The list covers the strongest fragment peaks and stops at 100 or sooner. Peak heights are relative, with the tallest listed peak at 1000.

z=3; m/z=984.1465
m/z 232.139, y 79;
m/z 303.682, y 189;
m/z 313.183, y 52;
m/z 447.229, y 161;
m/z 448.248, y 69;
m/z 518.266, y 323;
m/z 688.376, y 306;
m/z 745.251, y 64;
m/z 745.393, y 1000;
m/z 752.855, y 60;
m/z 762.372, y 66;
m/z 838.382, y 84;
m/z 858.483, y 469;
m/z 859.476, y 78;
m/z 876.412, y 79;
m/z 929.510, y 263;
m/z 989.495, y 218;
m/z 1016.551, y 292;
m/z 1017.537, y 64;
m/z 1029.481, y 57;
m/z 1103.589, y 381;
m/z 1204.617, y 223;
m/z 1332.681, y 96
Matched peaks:
232.139  y2
313.183  b4
447.229  y4
518.266  y5
688.376  y7
745.393  y8
762.372  b8
858.483  y9
876.412  b9
929.510  y10
989.495  b10
1016.551  y11
1029.481  b11-NH3
1103.589  y12
1204.617  y13
1332.681  y15
Peptide: LGAAYSQANLGDGTNANGATSSAIGGIASQGR (90%)
Modified residues: none
Molecular formula: C120H196N40O47
From protein: Gram-negative porin family protein (DM43_504, A0AA89CDP4)
Order taken from the database: L1-A4, Y5-A8, G11-N17, G18-A19, G26-I27, S29-Q30, G31-R32

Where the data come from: The sample derives from Burkholderia sp. H5.7(2011). Conditions of this sample: strain: SRS-46; genome: SAMN08567954; material: cells; treatment: untreated (no uranium); dose: 0 µM uranium; time: 1 day; medium: 4 M medium with 0.04% yeast extract. Proteolytic enzyme: trypsin. Spectrometer: Q Exactive.